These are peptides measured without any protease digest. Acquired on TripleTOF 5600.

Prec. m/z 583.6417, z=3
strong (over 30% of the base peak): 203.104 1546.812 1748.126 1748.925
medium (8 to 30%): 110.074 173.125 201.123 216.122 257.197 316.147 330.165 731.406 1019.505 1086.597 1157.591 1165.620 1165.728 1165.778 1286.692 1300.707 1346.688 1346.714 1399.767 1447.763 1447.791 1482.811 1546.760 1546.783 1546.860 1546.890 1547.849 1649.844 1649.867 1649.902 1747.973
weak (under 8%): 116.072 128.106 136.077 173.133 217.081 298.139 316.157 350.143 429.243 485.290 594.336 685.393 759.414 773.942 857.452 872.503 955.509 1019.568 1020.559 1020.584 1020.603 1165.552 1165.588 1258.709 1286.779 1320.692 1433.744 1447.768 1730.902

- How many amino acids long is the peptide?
  Residues: 15.

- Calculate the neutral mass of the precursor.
  In daltons, 1747.903, from (m/z − 1.00728) × 3.

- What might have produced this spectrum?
  - VTDLVHNTRIHLM(ox)PS: 0.99

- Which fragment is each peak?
  110.074 = imm H; 173.125 = a2; 201.123 = b2; 203.104 = y2; 298.139 = b3-H2O; 316.147 = b3; 330.165 = internal TDL; 350.143 = y3; 429.243 = b4; 485.290 = internal NTRI; 773.942 = b13++; 1019.505 = b9-NH3; 1020.559 = y9-CH4SO; 1258.709 = a11; 1286.692 = b11; 1320.692 = y11; 1399.767 = b12; 1433.744 = y12; 1482.811 = b13-CH4SO; 1546.812 = b13; 1649.844 = y14; 1748.925 = precursor

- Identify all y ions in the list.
  y2, y3, y11, y12 and y14.

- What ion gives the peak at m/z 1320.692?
  The ion y11 accounts for m/z 1320.692: the last 11 residues (VHNTRIHLMPS), charge 1+.

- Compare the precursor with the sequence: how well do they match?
  m/z (calc) = 583.6419; error = -0.4 ppm.

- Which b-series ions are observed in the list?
  b2, b3, b4, b11, b12 and b13.